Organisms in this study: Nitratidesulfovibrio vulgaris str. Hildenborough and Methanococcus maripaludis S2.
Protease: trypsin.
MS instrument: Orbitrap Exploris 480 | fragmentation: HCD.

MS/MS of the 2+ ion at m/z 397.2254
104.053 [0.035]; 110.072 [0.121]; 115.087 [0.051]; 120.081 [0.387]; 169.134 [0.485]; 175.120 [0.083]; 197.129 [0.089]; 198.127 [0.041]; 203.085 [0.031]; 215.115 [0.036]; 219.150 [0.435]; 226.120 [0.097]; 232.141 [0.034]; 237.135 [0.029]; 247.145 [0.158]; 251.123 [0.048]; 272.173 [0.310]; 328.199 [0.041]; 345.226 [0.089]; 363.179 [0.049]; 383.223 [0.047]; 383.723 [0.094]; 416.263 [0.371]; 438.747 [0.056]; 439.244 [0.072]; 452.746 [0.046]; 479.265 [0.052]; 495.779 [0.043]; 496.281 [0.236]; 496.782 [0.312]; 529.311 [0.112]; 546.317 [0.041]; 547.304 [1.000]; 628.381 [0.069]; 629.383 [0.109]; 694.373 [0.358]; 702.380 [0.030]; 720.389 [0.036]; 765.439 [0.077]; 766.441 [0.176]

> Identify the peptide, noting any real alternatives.
VFMALGR (prob. 0.99)

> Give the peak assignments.
104.053 immonium M, 120.081 immonium F, 175.120 y1, 203.085 internal MA, 215.115 y2-NH3, 219.150 a2, 232.141 y2, 247.145 b2, 328.199 y3-NH3, 345.226 y3, 416.263 y4, 547.304 y5, 694.373 y6

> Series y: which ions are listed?
y1, y2, y3, y4, y5 and y6.